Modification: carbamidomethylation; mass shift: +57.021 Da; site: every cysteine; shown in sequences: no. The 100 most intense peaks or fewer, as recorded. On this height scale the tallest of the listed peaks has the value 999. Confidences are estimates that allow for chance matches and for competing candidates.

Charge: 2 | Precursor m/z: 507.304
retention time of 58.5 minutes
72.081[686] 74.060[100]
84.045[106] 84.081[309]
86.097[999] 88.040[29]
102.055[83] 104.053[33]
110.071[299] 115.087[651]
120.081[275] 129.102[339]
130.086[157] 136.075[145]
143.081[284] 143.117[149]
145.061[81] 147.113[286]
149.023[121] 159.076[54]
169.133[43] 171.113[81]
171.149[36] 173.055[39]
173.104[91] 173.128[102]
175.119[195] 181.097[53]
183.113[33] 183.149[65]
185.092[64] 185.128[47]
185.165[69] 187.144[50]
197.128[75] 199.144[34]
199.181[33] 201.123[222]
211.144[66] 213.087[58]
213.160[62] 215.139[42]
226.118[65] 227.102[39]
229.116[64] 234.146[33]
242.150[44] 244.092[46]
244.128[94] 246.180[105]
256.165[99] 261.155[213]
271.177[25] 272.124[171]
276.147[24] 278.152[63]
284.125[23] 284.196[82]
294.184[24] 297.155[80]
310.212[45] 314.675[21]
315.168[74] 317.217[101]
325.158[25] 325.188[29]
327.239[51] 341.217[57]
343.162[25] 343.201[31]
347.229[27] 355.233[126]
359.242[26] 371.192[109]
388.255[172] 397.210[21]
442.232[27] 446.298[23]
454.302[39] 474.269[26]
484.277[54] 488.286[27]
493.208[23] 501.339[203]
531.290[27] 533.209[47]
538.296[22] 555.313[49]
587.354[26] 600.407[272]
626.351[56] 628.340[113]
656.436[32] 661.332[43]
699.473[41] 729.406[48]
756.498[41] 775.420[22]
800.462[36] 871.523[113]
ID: AAN[+0.9840]GVVLAAVK (prob. 99%)
PTMs: deamidation on N3
Molecular formula: C45H80N12O14
Calculated mass: 1012.5917 Da
Explained intensity: 59%
Bond coverage: 9 of 10
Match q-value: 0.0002
From protein: Proteasome subunit alpha type (A0A3Q0KH81)
Organism: Schistosoma mansoni
Observed mass: 1012.593 Da
Stretches of unproven order: none
Assignments: 147.113 y1, 246.180 y2, 317.217 y3, 388.255 y4, 501.339 y5, 600.407 y6, 699.473 y7, 756.498 y8, 871.523 y9, 143.081 b2, 626.351 b7, 129.102 y1-H2O, 130.086 y1-NH3, 115.087 a2, 143.117 int. AV-CO, 145.061 int. N[+0.9840]G-CO, 171.113 int. AV, 171.149 int. VV-CO, 173.055 int. N[+0.9840]G, 185.128 int. LA, 185.165 int. VL-CO, 199.144 int. VV, 213.160 int. VL, 242.150 int. AAV, 244.092 int. AN[+0.9840]G, 256.165 int. GVV, 272.124 int. N[+0.9840]GV, 284.196 int. VLA, 343.162 int. AN[+0.9840]GV, 355.233 int. VLAA, 371.192 int. N[+0.9840]GVV, 72.081 imm. V, 84.081 imm. K-NH3, 86.097 imm. L/I

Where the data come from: Biological source: Schistosoma mansoni. Recorded for this sample: material: male posterior third (back end); time: adult, 45 days after mouse infection; sex: male. The proteins had been digested by trypsin.